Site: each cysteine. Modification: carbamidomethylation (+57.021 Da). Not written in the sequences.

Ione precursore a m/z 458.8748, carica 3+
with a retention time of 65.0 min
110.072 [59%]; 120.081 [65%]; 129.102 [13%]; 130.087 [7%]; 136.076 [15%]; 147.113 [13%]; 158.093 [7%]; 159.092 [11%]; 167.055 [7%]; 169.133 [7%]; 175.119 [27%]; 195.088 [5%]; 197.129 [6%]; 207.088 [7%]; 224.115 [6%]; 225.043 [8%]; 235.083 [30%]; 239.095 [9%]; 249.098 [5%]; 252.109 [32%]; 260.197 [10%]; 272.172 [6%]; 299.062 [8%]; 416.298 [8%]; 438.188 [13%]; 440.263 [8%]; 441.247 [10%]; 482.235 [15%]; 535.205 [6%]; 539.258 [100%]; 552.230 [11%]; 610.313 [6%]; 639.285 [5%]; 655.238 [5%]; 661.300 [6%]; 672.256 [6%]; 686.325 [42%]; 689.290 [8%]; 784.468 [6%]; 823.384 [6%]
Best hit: NHWNHFGSGYR - 0.99
Chemical formula: C62H79N21O16
Theoretical neutral mass: 1373.6014 Da
Precursor error: +0.9 ppm
Bonds covered: 7 of 10
Taxon: Homo sapiens
Precursor neutral mass: 1373.603 Da
Order not shown by the fragments: N1-H2, S8-Y10
Fragment assignments:
110.072 → imm. H
120.081 → imm. F
136.076 → imm. Y
158.093 → y1-NH3
159.092 → imm. W
175.119 → y1
224.115 → a2
235.083 → b2-NH3
252.109 → b2
438.188 → b3
482.235 → y4
535.205 → b4-NH3
539.258 → y5
552.230 → b4
661.300 → a5
686.325 → y6
689.290 → b5
823.384 → y7

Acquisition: The specimen is from Homo sapiens. Sample conditions: strain: HEK293T; material: cells; method: Q Exactive, data-dependent MS/MS. Ion dissociation was performed by HCD.